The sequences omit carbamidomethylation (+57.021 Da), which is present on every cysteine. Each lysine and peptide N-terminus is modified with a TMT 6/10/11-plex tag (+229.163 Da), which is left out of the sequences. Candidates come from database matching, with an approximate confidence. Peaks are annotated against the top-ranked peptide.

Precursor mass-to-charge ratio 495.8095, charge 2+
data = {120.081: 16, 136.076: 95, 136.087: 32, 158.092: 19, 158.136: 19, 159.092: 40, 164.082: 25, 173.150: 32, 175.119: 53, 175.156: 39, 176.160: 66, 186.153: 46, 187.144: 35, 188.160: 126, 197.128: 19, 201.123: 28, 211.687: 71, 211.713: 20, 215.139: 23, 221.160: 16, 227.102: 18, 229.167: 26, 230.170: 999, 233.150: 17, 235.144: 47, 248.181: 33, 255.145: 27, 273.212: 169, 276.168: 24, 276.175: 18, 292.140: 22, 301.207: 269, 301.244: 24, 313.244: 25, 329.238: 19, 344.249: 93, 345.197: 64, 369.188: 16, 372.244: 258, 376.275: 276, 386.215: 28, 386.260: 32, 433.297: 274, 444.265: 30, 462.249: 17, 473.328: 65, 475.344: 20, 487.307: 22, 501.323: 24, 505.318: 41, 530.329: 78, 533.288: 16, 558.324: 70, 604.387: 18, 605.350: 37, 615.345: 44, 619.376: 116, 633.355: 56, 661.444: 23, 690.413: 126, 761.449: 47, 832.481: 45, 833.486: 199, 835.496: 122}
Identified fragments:
ion	m/z
y1-NH3	158.092
y1	175.119
tag ion	230.170
a1	273.212
y2	276.168
b1	301.207
a3	473.328
b3	501.323
y6	690.413
Rank 1: AISITTR
Match probability: 95%
Chemical formula: C40[13C]4H80N11[15N]O13
Monoisotopic mass: 989.6072 Da
Error: -2.8 ppm
Share of listed intensity explained: 36%
Cleavages seen: 4 of 6
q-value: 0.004
Observed mass: 989.604 Da
Order not shown by the fragments: I2-S3, I4-T5

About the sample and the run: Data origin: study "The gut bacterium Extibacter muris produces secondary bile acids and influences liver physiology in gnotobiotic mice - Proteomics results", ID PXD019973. Origin (species): Mus musculus. Peptides were generated by digestion with trypsin. For these measurements the instrument was Q Exactive HF.